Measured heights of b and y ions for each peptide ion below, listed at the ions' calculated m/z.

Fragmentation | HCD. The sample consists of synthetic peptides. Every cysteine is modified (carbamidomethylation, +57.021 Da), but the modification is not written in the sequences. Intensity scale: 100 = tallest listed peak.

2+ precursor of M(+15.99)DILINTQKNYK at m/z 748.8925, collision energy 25
147.113 10 y1
263.070 36 b2
310.176 10 y2
376.154 100 b3
424.219 15 y3
448.235 1 y7^2+
489.238 44 b4
504.777 3 y8^2+
552.314 9 y4
561.319 8 y9^2+
594.308 4 b10^2+
602.322 17 b5
617.861 41 y10^2+
675.375 3 y11^2+
675.840 3 b11^2+
680.373 10 y5
716.365 6 b6
781.420 15 y6
817.412 2 b7
895.463 63 y7
945.471 1 b8
1008.547 48 y8
1073.566 2 b9
1121.631 52 y9
1187.609 6 b10
1234.715 6 y10
1349.742 2 y11
1350.672 5 b11

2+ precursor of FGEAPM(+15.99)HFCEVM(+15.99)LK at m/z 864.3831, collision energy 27
147.113 12 y1
205.097 13 b2
260.197 19 y2
334.140 31 b3
405.177 25 b4
407.232 18 y3
502.230 3 b5
506.301 10 y4
540.254 6 y8^2+
611.736 4 b10^2+
613.772 5 y9^2+
635.343 4 y5
649.265 5 b6
661.271 10 b11^2+
662.298 100 y10^2+
697.817 44 y11^2+
734.788 13 b12^2+
762.338 8 y12^2+
786.324 9 b7
790.849 11 y13^2+
795.374 15 y6
933.392 8 b8
942.442 17 y7
1079.501 15 y8
1093.423 3 b9
1222.466 8 b10
1226.537 3 y9
1321.534 12 b11
1323.589 21 y10
1394.627 1 y11
1468.569 6 b12
1581.653 3 b13

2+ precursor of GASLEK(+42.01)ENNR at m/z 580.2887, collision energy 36
129.066 17 b2
175.119 12 y1
216.098 33 b3
289.162 10 y2
329.182 2 b4
351.680 5 y5^2+
403.205 34 y3
416.201 2 y6^2+
458.225 1 b5
472.743 3 y7^2+
532.247 54 y4
702.353 87 y5
831.396 100 y6
944.480 20 y7
1031.512 16 y8

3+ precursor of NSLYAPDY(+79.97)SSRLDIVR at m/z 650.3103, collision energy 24
175.119 2 y1
202.082 11 b2
315.166 22 b3
387.271 2 y3
478.230 5 b4
549.267 3 b5
594.792 2 y9^2+
700.832 67 y11^2+
736.351 64 y12^2+
817.882 100 y13^2+
874.424 28 y14^2+
917.940 3 y15^2+

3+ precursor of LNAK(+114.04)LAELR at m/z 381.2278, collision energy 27
175.119 27 y1
228.134 29 b2
244.645 2 y4^2+
288.203 55 y2
299.171 13 b3
417.246 57 y3
422.256 7 y6^2+
457.775 15 y7^2+
484.282 2 b8^2+
488.283 100 y4
541.309 18 b4
601.367 76 y5
654.393 6 b5
843.505 6 y6

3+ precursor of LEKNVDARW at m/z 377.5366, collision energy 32
205.097 5 y1
243.134 5 b2
371.229 3 b3
432.235 100 y3
444.738 11 y7^2+
485.272 10 b4
509.259 3 y8^2+
547.262 72 y4
584.340 3 b5
646.331 28 y5
760.374 76 y6

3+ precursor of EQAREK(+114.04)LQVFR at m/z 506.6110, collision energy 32
175.119 19 y1
258.108 5 b2
275.161 2 y4^2+
322.187 28 y2
331.703 3 y5^2+
421.256 61 y3
428.717 1 b6^2+
549.314 85 y4
595.344 22 y8^2+
630.862 100 y9^2+
662.398 36 y5
694.891 16 y10^2+
856.427 4 b6
904.536 2 y6
969.511 1 b7
1033.579 2 y7

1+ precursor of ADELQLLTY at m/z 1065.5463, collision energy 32
187.071 27 b2
283.129 15 y2
316.114 100 b3
429.198 85 b4
557.257 52 b5
670.341 54 b6
783.425 10 b7

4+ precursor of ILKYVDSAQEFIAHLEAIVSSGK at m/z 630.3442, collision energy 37
147.113 49 y1
204.134 51 y2
227.175 48 b2
291.166 50 y3
355.270 7 b3
378.198 100 y4
410.234 5 b7^2+
477.267 71 y5
518.334 14 b4
520.790 67 y10^2+
556.309 48 y11^2+
590.351 23 y6
612.851 28 y12^2+
617.402 17 b5
661.388 40 y7
686.385 42 y13^2+
732.429 22 b6
750.906 20 y14^2+
790.430 78 y8
814.936 7 y15^2+
819.461 23 b7
850.454 5 y16^2+
890.498 11 b8
893.970 4 y17^2+
903.515 86 y9
929.491 5 b16^2+
951.484 14 y18^2+
1018.557 14 b9
1021.552 5 b18^2+
1040.573 40 y10
1111.611 45 y11
1147.599 6 b10
1224.695 9 y12

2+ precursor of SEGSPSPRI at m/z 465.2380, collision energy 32
132.102 14 y1
217.082 50 b2
274.103 16 b3
285.174 18 y5^2+
361.135 7 b4
385.256 6 y3
472.288 10 y4
569.341 97 y5
656.373 10 y6
713.394 100 y7
842.437 4 y8

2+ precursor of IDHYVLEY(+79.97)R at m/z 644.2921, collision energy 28
175.119 9 y1
229.118 1 b2
366.177 47 b3
418.149 22 y2
529.241 23 b4
530.237 100 y7^2+
547.191 13 y3
587.750 38 y8^2+
628.309 17 b5
660.275 55 y4
741.393 5 b6
759.344 74 y5
870.436 4 b7
922.407 75 y6
1059.466 6 y7
1174.493 4 y8